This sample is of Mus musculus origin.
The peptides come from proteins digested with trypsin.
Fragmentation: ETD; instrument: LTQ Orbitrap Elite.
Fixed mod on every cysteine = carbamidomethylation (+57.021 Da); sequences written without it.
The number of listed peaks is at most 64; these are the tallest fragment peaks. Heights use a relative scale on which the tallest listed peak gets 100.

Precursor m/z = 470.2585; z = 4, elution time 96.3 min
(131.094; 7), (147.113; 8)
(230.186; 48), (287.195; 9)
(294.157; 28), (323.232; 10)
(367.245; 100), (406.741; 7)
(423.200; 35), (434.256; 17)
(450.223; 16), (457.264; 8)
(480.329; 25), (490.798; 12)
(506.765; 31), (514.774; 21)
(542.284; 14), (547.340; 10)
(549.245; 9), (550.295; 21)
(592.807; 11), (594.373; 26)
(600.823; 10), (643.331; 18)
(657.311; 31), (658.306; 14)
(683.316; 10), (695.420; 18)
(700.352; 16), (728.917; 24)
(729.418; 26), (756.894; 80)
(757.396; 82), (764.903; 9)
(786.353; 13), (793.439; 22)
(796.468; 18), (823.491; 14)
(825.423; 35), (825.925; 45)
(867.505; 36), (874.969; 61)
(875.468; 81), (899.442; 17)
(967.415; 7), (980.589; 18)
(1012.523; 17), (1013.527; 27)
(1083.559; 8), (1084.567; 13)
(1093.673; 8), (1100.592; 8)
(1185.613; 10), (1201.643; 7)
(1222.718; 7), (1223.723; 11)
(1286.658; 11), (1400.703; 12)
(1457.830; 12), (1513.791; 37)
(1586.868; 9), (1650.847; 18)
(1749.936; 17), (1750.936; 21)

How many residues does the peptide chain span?
16 amino acid residues.

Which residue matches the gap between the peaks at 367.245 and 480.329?
Between the peaks lies a gap of 113.084, matching leucine or isoleucine (L/I), for which the residue mass is 113.084.

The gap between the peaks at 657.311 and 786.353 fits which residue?
The step is 129.042; glutamate (E) has residue mass 129.043 and matches it.

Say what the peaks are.
y1+ +K	147.11
z1+ +K	131.09
z2+ +Y	294.16
z3+ +E	423.20
z5+ +HP	657.31
z6+ +E	786.35
z7+ +L	899.44
z7++	450.22
z8+ +L	1012.52
z8++	506.77
z9+ +A	1083.56
z9++	542.28
z10++ +T	592.81
z11++ +T	643.33
z12++ +N	700.35
z13++ +I	756.89
z14++ +H	825.42
c2+ +LV	230.19
c3+ +H	367.25
c4+ +I	480.33
c5+ +N	594.37
c6+ +T	695.42
c7+ +T	796.47
c8+ +A	867.51
c8++	434.26
c9+ +L	980.59
c9++	490.80
c10+ +L	1093.67
c10++	547.34
c11+ +E	1222.72
c13++ +HP	728.92
c14++ +E	793.44
c15++ +Y	874.97
z8+H+	1013.53
z9+H+	1084.57
z10+H+	1185.61
z11+H+	1286.66
z12+H+	1400.70
z13+H+	1513.79
z14+H+	1650.85
c13++ iso1	729.42
z13++ iso1	757.40
z14++ iso1	825.93
c15++ iso1	875.47

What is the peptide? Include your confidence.
LVHINTTALLEHPEYK
Est. probability: 99%

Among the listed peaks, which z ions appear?
z1, z2, z3, z5, z6, z7, z8, z9, z10, z11, z12, z13 and z14.